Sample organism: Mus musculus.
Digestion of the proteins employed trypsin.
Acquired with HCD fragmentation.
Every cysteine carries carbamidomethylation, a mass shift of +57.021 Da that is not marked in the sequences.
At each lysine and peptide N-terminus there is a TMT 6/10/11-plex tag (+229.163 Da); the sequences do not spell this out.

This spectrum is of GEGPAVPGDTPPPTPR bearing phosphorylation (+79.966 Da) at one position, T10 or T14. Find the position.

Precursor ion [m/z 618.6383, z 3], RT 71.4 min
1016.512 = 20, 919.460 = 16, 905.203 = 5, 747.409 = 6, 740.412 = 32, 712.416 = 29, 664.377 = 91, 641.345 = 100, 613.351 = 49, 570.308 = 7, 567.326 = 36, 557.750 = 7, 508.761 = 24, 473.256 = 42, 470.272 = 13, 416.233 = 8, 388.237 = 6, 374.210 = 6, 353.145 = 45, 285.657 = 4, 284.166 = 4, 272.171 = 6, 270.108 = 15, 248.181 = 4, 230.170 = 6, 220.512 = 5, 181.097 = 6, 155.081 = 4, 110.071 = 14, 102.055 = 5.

The modified site is T10, giving GEGPAVPGDT(ph)PPPTPR. The evidence from y4 at 470.272, y5 at 567.326 and y6 at 664.377 fits T10 and not T14.

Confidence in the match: 99%
Peak annotations: y2 (272.171) | y4 (470.272) | y5 (567.326) | y5++ (284.166) | y6 (664.377) | y10++ (557.750) | b2 (416.233) | b3 (473.256) | b4 (570.308) | b5 (641.345) | b6 (740.412) | y7-H3PO4 (747.409) | y7-H3PO4++ (374.210) | y9-H3PO4 (919.460) | y10-H3PO4 (1016.512) | y10-H3PO4++ (508.761) | a2 (388.237) | a5 (613.351) | a6 (712.416) | int. GP (155.081) | int. PGD (270.108) | imm. E (102.055) | whole tag (230.170)